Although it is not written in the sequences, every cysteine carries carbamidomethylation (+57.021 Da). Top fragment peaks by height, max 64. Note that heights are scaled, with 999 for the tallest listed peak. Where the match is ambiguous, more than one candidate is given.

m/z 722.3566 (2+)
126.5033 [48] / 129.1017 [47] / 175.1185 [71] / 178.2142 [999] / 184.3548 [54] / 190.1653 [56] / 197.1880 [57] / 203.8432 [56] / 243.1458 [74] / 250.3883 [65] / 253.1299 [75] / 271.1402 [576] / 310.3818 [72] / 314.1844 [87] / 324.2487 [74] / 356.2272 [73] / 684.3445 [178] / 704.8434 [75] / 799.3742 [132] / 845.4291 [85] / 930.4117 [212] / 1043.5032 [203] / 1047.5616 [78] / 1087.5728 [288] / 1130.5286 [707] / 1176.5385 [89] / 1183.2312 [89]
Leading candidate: AK(gg)SLMDQYFAR (secure)
Mods: a diglycine remnant of ubiquitin on K2
Molecular formula: C63H98N18O19S
Calculated mass: 1442.6976 Da
Intensity explained: 34%
Bonds covered: 6 of 10
Observed mass: 1442.699 Da
Order not fixed by the main ion series: A1-K2, Q7-A10
Peak labels:
175.1185,y1
684.3445,y5
799.3742,y6
930.4117,y7
1043.5032,y8
1130.5286,y9
314.1844,b2

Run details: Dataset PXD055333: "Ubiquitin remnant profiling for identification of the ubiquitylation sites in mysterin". The sample was obtained from Homo sapiens. Sample conditions: strain: HEK293T; material: cells; genotype: mysterin RING finger mutant (H4014N) overexpression; extract: K-ε-GG ubiquitin remnant peptide enrichment. Protein digestion was performed with trypsin. Instrument used: Orbitrap Fusion Lumos. Fragmentation used: HCD.